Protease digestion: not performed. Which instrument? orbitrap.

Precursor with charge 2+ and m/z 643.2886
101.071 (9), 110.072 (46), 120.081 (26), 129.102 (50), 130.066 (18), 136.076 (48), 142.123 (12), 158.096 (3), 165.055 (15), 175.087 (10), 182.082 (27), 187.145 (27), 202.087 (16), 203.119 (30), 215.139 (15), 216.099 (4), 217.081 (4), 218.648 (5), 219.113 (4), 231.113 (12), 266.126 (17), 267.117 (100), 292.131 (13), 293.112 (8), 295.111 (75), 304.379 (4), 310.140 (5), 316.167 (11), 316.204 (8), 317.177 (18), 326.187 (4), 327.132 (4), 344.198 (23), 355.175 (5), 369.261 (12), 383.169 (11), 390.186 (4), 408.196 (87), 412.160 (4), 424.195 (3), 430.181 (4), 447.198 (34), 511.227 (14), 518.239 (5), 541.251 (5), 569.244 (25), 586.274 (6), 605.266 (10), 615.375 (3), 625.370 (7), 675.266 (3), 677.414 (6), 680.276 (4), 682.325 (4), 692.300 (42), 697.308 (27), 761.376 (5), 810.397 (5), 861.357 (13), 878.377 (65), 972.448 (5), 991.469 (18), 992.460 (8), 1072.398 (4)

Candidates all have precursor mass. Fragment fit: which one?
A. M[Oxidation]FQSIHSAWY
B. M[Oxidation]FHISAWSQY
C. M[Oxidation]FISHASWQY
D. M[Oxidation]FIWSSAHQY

Answer: D
Tally of matched b and y ions: 4 for A, 4 for B, 6 for C and 10 for D.

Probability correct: 99%
Fragment ions: y1+ = 182.082, y2+ = 310.140, y3+ = 447.198, y4+ = 518.239, y5+ = 605.266, y6+ = 692.300, y7+ = 878.377, y8+ = 991.469, b2+ = 295.111, b3+ = 408.196, y2-H2O+ = 292.131, y2-NH3+ = 293.112, y6-NH3+ = 675.266, y7-NH3+ = 861.357, b2-CH4SO+ = 231.113, b3-CH4SO+ = 344.198, b3-H2O+ = 390.186, a2+ = 267.117, int HQ = 266.126, int SSAH = 383.169, int SAHQ = 424.195, Q immonium = 101.071, H immonium = 110.072, F immonium = 120.081, Y immonium = 136.076